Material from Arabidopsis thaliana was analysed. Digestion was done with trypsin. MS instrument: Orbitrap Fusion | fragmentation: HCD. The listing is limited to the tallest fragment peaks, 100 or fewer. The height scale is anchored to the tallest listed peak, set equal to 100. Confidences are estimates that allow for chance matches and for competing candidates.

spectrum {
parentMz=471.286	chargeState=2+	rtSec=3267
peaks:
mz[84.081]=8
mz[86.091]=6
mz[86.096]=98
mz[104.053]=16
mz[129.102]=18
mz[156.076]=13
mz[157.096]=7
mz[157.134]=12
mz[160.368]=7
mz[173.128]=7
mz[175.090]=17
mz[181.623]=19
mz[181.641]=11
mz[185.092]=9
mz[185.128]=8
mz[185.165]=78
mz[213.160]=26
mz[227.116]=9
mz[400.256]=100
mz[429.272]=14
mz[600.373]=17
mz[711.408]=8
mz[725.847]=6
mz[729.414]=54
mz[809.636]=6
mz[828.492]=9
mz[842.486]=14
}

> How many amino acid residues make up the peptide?
It has 9 residues.

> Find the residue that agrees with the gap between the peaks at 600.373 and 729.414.
Gap: 129.041 | Match: glutamate (E) | Residue mass: 129.043

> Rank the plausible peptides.
VLESIPGVK
Confidence in the match: near certain, 98%
Other contenders: n/a

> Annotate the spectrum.
- y4, 400.256
- y6, 600.373
- y7, 729.414
- b2, 213.160
- y1-18, 129.102
- y7-18, 711.408
- a2, 185.165
- internal GV, 157.096
- immonium K-17, 84.081
- immonium L/I, 86.096

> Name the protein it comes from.
Glycosyltransferase-like KOBITO 1 (ELD1, Q9C9Z9), residues 174 to 182; number of other genes with the same peptide: 1.